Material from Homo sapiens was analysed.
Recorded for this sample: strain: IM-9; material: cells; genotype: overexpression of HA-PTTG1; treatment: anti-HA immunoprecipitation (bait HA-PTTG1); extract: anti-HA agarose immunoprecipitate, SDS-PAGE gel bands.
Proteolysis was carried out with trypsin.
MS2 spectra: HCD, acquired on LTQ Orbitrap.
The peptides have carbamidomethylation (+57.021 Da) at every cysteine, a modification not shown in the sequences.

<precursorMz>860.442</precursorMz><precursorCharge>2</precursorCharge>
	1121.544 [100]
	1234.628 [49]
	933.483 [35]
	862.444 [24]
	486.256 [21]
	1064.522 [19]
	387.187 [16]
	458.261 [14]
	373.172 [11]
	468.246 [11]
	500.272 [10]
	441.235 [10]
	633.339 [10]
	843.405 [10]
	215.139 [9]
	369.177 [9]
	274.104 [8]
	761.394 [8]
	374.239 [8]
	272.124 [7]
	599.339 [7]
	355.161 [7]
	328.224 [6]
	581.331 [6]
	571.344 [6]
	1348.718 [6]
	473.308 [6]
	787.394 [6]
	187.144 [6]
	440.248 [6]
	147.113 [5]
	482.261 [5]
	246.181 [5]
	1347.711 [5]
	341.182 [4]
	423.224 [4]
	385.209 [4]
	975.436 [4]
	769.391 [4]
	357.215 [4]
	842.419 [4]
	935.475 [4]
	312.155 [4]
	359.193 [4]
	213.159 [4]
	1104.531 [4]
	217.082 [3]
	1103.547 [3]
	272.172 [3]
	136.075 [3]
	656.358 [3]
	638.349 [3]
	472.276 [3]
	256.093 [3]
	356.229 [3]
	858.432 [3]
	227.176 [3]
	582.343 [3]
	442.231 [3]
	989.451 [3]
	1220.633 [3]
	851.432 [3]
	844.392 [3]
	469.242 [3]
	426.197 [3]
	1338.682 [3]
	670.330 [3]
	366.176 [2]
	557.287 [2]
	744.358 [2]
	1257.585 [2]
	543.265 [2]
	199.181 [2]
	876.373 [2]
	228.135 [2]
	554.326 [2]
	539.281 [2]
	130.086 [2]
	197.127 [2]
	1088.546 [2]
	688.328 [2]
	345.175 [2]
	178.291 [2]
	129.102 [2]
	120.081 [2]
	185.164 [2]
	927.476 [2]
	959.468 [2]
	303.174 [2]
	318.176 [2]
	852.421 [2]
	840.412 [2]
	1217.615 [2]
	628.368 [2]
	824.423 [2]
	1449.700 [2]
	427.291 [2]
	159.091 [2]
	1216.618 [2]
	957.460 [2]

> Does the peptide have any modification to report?
No, there is none to report.

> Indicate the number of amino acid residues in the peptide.
Length: 16 residues.

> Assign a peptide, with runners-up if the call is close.
1. VGDTLLGMATQCVQVK - 0.99

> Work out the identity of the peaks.
- a2, 129.102
- y1-NH3, 130.086
- y1, 147.113
- int(TL-CO), 187.144
- int(TL-H2O), 197.127
- int(LL-CO), 199.181
- int(TL), 215.139
- int(DT), 217.082
- int(LL), 227.176
- int(VQ), 228.135
- y2, 246.181
- int(GDT-H2O), 256.093
- b3, 272.124
- int(GDT), 274.104
- int(TLL), 328.224
- a4, 345.175
- b4-H2O, 355.161
- y3-H2O, 356.229
- y3-NH3, 357.215
- b4, 373.172
- y3, 374.239
- int(GDTL), 387.187
- a5, 458.261
- b5-H2O, 468.246
- y4, 473.308
- b5, 486.256
- a6, 571.344
- b6-H2O, 581.331
- b6, 599.339
- a7, 628.368
- y5, 633.339
- b7-H2O, 638.349
- b7, 656.358
- y6, 761.394
- b8-H2O, 769.391
- b8, 787.394
- precursor-H2O²⁺, 851.432
- b9, 858.432
- y7, 862.444
- y8, 933.483
- y9, 1064.522
- y10, 1121.544
- y11-H2O, 1216.618
- y11-H2O M+1, 1217.615
- y11, 1234.628
- y12, 1347.711
- y12 M+1, 1348.718